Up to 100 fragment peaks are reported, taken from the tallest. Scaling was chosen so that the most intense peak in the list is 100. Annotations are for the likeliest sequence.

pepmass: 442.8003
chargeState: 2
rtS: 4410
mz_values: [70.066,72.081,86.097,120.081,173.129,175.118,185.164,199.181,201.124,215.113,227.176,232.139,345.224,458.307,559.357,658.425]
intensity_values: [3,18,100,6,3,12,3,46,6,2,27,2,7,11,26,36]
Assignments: 175.12 = y1; 232.14 = y2; 345.22 = y3; 458.31 = y4; 559.36 = y5; 658.43 = y6; 227.18 = b2; 215.11 = y2-NH3; 199.18 = a2; 173.13 = int(VT-CO); 201.12 = int(VT); 72.08 = immonium V; 86.10 = immonium L/I
Suggested sequence: LLVTLLGR
Estimated confidence: 90%
Lower-ranked matches: LIVTLLGR (5%)
Modified residues: none
Formula: C41H77N11O10
Share of listed intensity explained: 96%
Bond coverage: 6 of 7
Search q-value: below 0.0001
Precursor neutral mass: 883.586 Da
Order taken from the database: none

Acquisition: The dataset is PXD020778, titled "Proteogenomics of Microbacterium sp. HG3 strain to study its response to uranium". This one is from Microbacterium sp. Sample details: strain: HG3. The proteins underwent trypsin digestion. Note that the instrument was Q Exactive HF.